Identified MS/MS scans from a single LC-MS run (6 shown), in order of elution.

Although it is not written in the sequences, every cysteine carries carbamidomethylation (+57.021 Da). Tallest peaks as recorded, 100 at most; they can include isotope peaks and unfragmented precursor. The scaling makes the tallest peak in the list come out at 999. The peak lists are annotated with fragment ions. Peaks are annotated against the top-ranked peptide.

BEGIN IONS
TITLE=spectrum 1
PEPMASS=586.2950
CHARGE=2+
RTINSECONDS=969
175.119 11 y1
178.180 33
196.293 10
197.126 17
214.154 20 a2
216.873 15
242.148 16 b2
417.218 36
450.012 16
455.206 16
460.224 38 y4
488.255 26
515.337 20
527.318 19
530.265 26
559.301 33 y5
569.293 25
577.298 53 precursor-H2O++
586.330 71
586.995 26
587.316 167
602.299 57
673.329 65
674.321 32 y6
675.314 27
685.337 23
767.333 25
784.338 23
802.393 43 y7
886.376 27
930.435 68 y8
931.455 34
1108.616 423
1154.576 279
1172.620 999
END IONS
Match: QIQQDVGNNR [0.90]

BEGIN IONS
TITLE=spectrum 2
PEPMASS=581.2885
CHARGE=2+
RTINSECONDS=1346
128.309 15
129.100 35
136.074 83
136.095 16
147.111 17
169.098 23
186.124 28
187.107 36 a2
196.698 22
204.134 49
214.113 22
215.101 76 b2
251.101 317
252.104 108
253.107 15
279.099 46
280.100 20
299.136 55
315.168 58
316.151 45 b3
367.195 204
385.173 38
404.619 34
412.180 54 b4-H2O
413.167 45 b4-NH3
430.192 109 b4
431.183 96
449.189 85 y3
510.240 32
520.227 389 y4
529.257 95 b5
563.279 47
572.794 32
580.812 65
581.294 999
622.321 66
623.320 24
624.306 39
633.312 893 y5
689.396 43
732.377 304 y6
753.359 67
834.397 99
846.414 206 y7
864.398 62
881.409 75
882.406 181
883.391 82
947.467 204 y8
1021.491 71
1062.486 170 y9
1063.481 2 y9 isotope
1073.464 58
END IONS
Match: VDTNVIACNR [0.99]

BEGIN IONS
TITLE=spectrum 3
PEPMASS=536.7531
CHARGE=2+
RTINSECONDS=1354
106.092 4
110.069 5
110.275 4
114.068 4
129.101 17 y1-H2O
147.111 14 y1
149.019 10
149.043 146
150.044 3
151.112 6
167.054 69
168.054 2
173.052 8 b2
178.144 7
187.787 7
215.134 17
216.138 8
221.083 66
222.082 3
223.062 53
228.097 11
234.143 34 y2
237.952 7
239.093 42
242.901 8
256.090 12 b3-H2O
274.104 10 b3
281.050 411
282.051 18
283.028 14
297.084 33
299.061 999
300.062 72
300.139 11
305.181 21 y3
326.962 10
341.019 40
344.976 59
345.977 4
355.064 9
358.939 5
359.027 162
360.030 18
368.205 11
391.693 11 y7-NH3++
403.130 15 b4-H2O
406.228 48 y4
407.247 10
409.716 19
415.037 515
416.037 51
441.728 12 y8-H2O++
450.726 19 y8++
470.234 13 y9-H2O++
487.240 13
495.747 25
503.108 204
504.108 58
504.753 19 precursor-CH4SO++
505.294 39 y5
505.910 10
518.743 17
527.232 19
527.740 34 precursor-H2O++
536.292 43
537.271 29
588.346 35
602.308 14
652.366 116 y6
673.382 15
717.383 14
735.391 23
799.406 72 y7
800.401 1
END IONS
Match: DGTM(ox)FVTASK [0.90]

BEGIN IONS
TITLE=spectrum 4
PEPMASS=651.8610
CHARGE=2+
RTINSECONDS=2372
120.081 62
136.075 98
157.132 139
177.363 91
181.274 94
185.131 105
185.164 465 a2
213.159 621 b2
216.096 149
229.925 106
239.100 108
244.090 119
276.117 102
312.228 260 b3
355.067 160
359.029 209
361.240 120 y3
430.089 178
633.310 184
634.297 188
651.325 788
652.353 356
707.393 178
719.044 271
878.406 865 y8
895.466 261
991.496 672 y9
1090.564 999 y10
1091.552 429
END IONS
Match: VIVISEGDELTK [0.90]

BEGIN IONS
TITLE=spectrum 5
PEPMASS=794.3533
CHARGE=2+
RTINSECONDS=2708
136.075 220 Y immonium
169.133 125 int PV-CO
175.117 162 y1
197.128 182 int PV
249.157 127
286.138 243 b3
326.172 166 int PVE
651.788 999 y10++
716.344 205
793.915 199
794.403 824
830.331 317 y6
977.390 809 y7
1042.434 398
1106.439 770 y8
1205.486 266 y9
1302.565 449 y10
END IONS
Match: IGDPVEFEM(ox)TYDR [0.90]

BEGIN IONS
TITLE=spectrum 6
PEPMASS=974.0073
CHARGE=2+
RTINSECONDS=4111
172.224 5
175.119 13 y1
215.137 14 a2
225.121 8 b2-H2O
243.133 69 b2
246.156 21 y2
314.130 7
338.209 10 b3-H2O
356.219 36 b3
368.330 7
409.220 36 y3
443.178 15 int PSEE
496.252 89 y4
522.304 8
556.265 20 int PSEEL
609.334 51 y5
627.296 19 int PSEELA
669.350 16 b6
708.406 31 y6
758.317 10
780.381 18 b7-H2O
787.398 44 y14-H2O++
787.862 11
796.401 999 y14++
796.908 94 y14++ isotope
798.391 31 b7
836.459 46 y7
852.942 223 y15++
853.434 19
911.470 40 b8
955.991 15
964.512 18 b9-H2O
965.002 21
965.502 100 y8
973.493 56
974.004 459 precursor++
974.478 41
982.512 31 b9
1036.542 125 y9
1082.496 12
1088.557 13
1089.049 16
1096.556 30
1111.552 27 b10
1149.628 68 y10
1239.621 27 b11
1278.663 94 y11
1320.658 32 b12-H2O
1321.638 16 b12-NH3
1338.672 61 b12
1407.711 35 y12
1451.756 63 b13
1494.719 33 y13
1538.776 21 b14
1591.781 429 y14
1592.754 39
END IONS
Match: ELLPSEELAEQVLSYAR [0.99]

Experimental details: Taxonomy: Drosophila melanogaster. Affinity purification coupled to mass spectrometry was used to identify proteins associated with four Polycomb Response Element DNA-binding factors (Combgap, Psq, Zeste and Adf1) in Drosophila. Nuclear extracts from S2 cells were immunoprecipitated with polyclonal antibodies against each factor or with non-immune rabbit IgG as a control, each in triplicate. The sample: strain: S2 cells; material: nuclear extract; extract: immunoprecipitation eluate. The protein sample was treated with trypsin for digestion. Instrument for these spectra: Orbitrap Fusion Lumos.